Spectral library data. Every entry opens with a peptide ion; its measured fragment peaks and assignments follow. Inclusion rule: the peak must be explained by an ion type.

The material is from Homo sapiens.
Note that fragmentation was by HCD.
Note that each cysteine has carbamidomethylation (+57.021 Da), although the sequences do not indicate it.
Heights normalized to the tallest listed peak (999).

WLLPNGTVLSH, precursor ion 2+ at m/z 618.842
  156.077: 127 = y_1
  159.092: 135 = Imm-W
  212.103: 56 = internal PN
  243.109: 110 = y_2
  269.125: 47 = internal PNG
  272.176: 999 = a_2
  300.171: 907 = b_2
  356.193: 131 = y_3
  370.173: 50 = internal PNGT
  404.206: 42 = y_8-NH3++
  412.717: 231 = y_8++
  413.256: 90 = b_3
  455.262: 61 = y_4
  469.255: 143 = y_9++
  582.326: 128 = internal PNGTVL
  613.331: 100 = y_6
  727.374: 95 = y_7
  806.418: 79 = y_8-H2O
  807.408: 64 = y_8-NH3
  824.427: 853 = y_8
  937.511: 240 = y_9
Est. probability: 99%

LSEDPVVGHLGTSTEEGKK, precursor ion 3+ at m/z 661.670
  129.102: 74 = y_1-H2O
  169.133: 55 = internal PV-CO
  173.128: 218 = a_2
  183.112: 73 = b_2-H2O
  197.128: 57 = internal PV
  199.071: 45 = internal SE-H2O
  201.123: 266 = b_2
  217.080: 46 = internal SE
  227.065: 27 = internal ED-H2O
  245.075: 41 = internal ED
  296.195: 23 = internal PVV
  312.154: 110 = b_3-H2O
  332.108: 106 = internal SED
  332.227: 46 = y_3
  445.189: 139 = b_4
  461.269: 27 = y_4
  490.276: 54 = internal PVVGH
  593.800: 42 = y_11++
  603.356: 44 = internal PVVGHL
  622.317: 120 = y_12++
  671.850: 179 = y_13++
  721.380: 25 = y_14++
  760.904: 73 = y_15-H2O++
  769.908: 999 = y_15++
  827.421: 222 = y_16++
  879.441: 21 = y_8
  882.940: 128 = y_17-H2O++
  891.944: 301 = y_17++
  926.453: 45 = y_18-H2O++
  935.457: 480 = y_18++
  1049.543: 135 = y_10
  1186.594: 47 = y_11
  1243.623: 180 = y_12
  1342.684: 71 = y_13
Est. probability: 99%